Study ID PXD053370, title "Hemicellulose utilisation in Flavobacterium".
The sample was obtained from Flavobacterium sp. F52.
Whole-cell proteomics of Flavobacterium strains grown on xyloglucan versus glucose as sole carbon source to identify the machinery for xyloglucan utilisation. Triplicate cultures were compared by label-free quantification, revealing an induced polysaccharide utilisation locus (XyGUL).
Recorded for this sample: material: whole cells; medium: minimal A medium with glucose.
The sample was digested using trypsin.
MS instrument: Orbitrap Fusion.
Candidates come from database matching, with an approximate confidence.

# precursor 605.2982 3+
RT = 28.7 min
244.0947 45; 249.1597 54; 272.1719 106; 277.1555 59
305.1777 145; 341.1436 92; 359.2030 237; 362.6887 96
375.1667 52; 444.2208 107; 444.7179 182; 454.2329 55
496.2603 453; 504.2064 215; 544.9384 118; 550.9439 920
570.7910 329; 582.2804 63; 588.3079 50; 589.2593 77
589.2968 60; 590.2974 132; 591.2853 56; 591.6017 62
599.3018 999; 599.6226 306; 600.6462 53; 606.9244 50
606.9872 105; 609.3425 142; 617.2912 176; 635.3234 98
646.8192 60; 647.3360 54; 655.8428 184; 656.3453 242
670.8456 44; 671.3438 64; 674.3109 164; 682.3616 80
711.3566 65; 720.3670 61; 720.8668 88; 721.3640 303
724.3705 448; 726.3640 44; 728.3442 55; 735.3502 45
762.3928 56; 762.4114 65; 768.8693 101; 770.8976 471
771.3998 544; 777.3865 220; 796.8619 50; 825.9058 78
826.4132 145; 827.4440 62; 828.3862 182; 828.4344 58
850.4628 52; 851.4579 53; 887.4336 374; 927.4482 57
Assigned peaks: y2 at 272.1719, y3 at 359.2030, y4 at 496.2603, y5 at 609.3425, y5 2+ at 305.1777, y6 at 724.3705, y6 2+ at 362.6887, y7 at 887.4336, y7 2+ at 444.2208, y10 2+ at 570.7910, y11 2+ at 599.3018, y12 2+ at 655.8428, y13 2+ at 720.3670, y14 2+ at 777.3865, y15 2+ at 825.9058, y15 3+ at 550.9439, b3 at 375.1667, b4 at 504.2064, b5 at 617.2912, b6 at 674.3109, b8 at 828.3862, b9 at 927.4482, b13 2+ at 728.3442, y11-H2O 2+ at 590.2974, y12-NH3 2+ at 647.3360, y13-H2O 2+ at 711.3566, y14-NH3 2+ at 768.8693, a5 at 589.2968, precursor-NH3 3+ at 599.6226, internal PNE at 341.1436, y12 2+ 13C at 656.3453, y13 2+ 13C at 720.8668, y15 2+ 13C at 826.4132
Interpretation: YPNEIGPGVYDIHSPR
Confidence: 0.99
Other candidates: -
Calculated mass: 1812.8795 Da; Precursor mass error: -3.7 ppm; Matched intensity: 69%; Observed mass: 1812.873 Da; Residues the ladder does not order: P7-G8, P15-R16